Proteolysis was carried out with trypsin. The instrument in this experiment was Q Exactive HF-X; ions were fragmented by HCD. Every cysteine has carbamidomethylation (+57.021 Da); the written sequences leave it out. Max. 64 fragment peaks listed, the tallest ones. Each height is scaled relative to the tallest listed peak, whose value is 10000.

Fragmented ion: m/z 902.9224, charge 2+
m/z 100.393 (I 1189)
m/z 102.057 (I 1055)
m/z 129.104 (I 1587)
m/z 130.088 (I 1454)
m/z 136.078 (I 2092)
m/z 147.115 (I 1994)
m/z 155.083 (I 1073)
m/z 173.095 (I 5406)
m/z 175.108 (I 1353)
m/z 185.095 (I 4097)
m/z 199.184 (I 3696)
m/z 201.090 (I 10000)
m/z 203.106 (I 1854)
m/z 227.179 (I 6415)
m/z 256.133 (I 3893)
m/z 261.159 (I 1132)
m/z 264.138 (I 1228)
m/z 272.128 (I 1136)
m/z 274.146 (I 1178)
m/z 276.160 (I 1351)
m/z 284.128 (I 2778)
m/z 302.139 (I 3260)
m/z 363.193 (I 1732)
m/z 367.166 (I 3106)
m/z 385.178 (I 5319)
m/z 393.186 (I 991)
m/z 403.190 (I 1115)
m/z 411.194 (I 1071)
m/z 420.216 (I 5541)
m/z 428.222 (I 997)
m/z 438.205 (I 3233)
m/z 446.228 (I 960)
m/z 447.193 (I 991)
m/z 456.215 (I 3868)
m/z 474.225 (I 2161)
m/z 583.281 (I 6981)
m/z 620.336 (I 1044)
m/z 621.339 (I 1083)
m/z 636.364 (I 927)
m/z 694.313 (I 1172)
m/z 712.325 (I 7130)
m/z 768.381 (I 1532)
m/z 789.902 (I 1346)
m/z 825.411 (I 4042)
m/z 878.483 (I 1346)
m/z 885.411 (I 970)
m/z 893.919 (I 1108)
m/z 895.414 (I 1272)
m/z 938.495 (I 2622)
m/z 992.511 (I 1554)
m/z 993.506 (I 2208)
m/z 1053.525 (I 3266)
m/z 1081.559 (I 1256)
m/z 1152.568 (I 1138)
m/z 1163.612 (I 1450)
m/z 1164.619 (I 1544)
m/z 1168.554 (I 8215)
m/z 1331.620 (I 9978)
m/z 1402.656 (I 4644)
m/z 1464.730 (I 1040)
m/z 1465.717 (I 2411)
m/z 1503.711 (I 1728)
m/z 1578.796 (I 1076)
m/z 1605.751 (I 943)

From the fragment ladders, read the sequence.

The 2+ precursor ion, m/z 902.9224, has neutral mass 1803.830 Da.

y series, reading in from the C-terminus, initial value water plus a proton (19.018):
y1 147.115: +128.097 = K
y2 276.160: +129.045 = E
y3 363.193: +87.033 = S
y4 420.216: +57.023 = G
y5 583.281: +163.065 = Y
y6 712.325: +129.044 = E
y7 825.411: +113.086 = L/I
y8 938.495: +113.084 = L/I
y9 1053.525: +115.030 = D
y10 1168.554: +115.029 = D
y11 1331.620: +163.066 = Y
y12 1402.656: +71.036 = A
y13 1503.711: +101.055 = T
From the last y ion to the intact peptide (MH+): 301.13 = unidentified residues

b ladder (N-terminus first), start = proton (1.007):
b2 201.090: +200.083 = a gap that may be A + E (this step gives no order)
b3 302.139: +101.049 = T
b4 403.190: +101.051 = T
b5 474.225: +71.035 = A

Combined: <200.083>TTAYDDLLEYGSEK. These steps give only the mass of each gap. Any L could be I.

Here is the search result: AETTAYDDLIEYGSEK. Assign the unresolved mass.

- AE: calculated 200.080, observed 200.083
The whole peptide comes to 1803.805 Da, against 1803.830 measured.

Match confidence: almost certain
Labelled peaks: 147.115 y1, 276.160 y2, 363.193 y3, 420.216 y4, 583.281 y5, 712.325 y6, 825.411 y7, 938.495 y8, 1053.525 y9, 1168.554 y10, 1331.620 y11, 1402.656 y12, 1503.711 y13, 201.090 b2, 302.139 b3, 403.190 b4, 474.225 b5, 129.104 y1-H2O, 130.088 y1-NH3, 694.313 y6-H2O, 284.128 b3-H2O, 385.178 b4-H2O, 456.215 b5-H2O, 173.095 a2, 274.146 a3, 446.228 a5, 893.919 p-H2O^2, 185.095 TT-H2O internal, 199.184 LI-CO internal, 203.106 TT internal, 227.179 LI internal, 102.057 Imm-E, 136.078 Imm-Y